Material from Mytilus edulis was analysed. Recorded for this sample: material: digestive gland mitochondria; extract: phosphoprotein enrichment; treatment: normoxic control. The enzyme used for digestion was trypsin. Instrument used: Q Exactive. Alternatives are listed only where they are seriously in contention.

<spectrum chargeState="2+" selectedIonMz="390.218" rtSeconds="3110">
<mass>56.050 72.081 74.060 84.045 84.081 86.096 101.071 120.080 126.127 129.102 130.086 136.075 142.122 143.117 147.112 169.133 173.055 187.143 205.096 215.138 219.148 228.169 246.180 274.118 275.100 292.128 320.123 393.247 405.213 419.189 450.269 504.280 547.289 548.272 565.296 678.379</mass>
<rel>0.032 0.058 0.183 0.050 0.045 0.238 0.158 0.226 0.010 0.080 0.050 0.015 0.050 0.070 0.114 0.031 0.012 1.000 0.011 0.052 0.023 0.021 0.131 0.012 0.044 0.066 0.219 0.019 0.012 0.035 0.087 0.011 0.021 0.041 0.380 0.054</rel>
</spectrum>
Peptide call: TLDGFVK
Estimated confidence: 99%
Modifications: none
Elemental formula: C36H58N8O11
Calculated monoisotopic mass: 778.4225 Da
Bonds covered: 6 of 6
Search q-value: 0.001
Taxon: Mytilus edulis
Precursor neutral mass: 778.421 Da
Residues the ladder does not order: none
Fragment annotation:
imm V 72.081
a1 74.060
imm K-NH3 84.081
imm L/I 86.096
imm F 120.080
y1-H2O 129.102
y1-NH3 130.086
y1 147.112
internal DG 173.055
a2 187.143
internal GF 205.096
b2 215.138
y2-H2O 228.169
y2 246.180
internal DGF 320.123
y3 393.247
internal DGFV 419.189
y4 450.269
y5-H2O 547.289
y5-NH3 548.272
y5 565.296
y6 678.379